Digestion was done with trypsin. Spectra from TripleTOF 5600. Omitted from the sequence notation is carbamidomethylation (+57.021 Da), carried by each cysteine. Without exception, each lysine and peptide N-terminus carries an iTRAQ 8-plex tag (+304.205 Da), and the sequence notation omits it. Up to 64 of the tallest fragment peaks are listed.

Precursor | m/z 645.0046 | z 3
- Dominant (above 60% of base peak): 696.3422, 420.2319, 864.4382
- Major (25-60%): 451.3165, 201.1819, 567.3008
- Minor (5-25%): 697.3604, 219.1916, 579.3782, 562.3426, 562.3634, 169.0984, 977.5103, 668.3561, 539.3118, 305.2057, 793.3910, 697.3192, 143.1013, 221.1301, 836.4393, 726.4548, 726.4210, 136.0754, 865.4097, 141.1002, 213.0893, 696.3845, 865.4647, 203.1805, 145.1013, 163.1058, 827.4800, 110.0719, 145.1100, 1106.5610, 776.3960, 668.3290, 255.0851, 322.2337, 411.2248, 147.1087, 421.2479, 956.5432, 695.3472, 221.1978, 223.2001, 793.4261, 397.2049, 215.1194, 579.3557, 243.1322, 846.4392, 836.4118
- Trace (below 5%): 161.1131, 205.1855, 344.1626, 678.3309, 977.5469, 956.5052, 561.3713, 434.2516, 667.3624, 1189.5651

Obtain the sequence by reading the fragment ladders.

Taking the precursor at m/z 645.0046 with its charge of 3+, we get a neutral mass of 1931.992 Da.

y-ion series, C-terminus onward, starting at 19.018 (water plus a proton):
y1 451.3165: +432.2987 = K(+304.21)
y2 579.3782: +128.0617 = Q
y3 726.4548: +147.0766 = F
y5 956.5432: +230.0884 = a mass that would fit E + T
Gap from the last y ion to MH+: 976.46 = an unresolved gap

In the b series, reading runs from the N-terminus and begins at a proton (1.007):
b1 420.2319: +419.2246 = D with the terminal +304.21
b2 567.3008: +147.0689 = F
b3 696.3422: +129.0414 = E
b4 793.3910: +97.0488 = P
b5 864.4382: +71.0472 = A
b6 977.5103: +113.0721 = L/I
b7 1106.5610: +129.0507 = E

b 1106.5610 plus y 726.4548 differs from the neutral mass plus two protons by 100.99 = T

The peptide in the match is DFEPAIETFQK, at 1932.045 Da by calculation. Telling L from I takes more than these masses.

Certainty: 99%
Annotation: 451.3165 (y1+); 579.3782 (y2+); 726.4548 (y3+); 827.4800 (y4+); 956.5432 (y5+); 420.2319 (b1+); 567.3008 (b2+); 696.3422 (b3+); 793.3910 (b4+); 864.4382 (b5+); 977.5103 (b6+); 1106.5610 (b7+); 562.3426 (y2-NH3+); 678.3309 (b3-H2O+); 846.4392 (b5-H2O+); 1189.5651 (b8-H2O+); 539.3118 (a2+); 668.3561 (a3+); 836.4393 (a5+); 141.1002 (int PA-CO); 169.0984 (int PA); 243.1322 (int IE); 411.2248 (int EPAI); 305.2057 (cleaved tag)